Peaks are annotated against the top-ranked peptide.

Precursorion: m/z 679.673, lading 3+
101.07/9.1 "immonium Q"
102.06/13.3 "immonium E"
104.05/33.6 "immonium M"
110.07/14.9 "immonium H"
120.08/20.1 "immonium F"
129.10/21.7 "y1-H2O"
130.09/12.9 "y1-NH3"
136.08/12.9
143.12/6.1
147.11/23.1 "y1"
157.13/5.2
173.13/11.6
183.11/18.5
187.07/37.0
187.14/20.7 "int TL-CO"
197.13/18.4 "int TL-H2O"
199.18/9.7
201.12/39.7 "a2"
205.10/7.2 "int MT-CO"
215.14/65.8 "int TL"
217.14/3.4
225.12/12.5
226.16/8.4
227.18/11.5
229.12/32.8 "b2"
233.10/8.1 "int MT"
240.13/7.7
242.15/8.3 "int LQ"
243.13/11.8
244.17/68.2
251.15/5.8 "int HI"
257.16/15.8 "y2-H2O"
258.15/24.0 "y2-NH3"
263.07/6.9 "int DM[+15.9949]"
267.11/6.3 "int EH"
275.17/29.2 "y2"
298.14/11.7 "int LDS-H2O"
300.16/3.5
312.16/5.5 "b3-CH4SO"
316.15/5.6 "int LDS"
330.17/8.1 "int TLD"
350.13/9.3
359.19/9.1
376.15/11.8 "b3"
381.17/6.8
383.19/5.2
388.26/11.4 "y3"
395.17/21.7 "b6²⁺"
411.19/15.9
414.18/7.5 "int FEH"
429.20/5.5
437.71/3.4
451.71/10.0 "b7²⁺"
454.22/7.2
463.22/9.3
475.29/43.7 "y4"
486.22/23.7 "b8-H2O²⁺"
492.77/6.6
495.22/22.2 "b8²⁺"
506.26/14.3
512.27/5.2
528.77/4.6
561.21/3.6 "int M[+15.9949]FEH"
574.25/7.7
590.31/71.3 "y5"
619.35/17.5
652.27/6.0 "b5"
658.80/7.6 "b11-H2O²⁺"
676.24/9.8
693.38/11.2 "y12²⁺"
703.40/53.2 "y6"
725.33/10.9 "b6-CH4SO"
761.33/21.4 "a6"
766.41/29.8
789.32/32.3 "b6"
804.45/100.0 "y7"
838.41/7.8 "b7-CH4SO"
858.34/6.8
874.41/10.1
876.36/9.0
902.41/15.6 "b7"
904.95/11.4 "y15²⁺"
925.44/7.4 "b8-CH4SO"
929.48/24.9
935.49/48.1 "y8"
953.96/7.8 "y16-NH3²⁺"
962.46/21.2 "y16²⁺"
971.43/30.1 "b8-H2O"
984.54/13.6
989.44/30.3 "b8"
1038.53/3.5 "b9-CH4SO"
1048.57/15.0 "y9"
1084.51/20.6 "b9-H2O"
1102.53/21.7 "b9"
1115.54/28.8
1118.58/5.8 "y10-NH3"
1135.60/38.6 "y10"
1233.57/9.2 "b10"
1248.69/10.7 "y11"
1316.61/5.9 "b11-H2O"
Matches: {"LDM[+15.9949]FEHISLMTLDSLQK": 0.99}
PTMs: oxidation on M3
Molecular formula: C89H145N21O29S2
Theoretical neutral mass: 2035.9959 Da
Explained intensity: 72%
Bond coverage: 15 of 16

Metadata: Species of origin: Homo sapiens. Experimental condition: material: bladder tissue; method: LC-MS/MS, Q Exactive HF. Peptides were fragmented with HCD.